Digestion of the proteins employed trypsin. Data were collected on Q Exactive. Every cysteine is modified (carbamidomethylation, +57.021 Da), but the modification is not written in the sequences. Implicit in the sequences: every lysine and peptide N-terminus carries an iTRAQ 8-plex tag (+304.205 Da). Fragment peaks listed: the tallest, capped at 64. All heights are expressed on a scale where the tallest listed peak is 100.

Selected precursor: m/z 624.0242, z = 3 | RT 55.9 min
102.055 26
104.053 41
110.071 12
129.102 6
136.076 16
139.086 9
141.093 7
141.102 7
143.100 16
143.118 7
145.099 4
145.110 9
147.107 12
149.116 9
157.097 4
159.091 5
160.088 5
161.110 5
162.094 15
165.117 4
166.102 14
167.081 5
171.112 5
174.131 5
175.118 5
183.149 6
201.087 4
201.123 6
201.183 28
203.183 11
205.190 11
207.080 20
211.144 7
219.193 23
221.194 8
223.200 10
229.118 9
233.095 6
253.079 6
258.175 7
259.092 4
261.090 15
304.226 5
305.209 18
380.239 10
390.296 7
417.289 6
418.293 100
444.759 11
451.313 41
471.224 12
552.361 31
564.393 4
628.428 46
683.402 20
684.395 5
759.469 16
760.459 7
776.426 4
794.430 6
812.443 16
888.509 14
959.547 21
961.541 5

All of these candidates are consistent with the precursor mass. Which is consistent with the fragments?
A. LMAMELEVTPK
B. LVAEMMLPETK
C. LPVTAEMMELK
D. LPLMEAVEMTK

LPLMEAVEMTK, labeled D. The number of matched b and y ions is 2 for A, 3 for B, 3 for C and 9 for D.

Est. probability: 0.99
Matched peaks: b1 at 418.293 | b3 at 628.428 | y1 at 451.313 | immonium M at 104.053 | y2 at 552.361 | immonium E at 102.055 | b6 at 959.547 | y3 at 683.402 | whole tag at 305.209 | b4 at 759.469 | y4 at 812.443 | int. ME at 261.090 | b5 at 888.509 | int. PLME at 471.224 | int. VE at 229.118 | a1 at 390.296 | int. PL at 211.144 | int. AV-CO at 143.118 | int. VE-CO at 201.123 | int. MT at 233.095 | y4-H2O at 794.430 | int. PL-CO at 183.149 | int. AV at 171.112 | int. EA at 201.087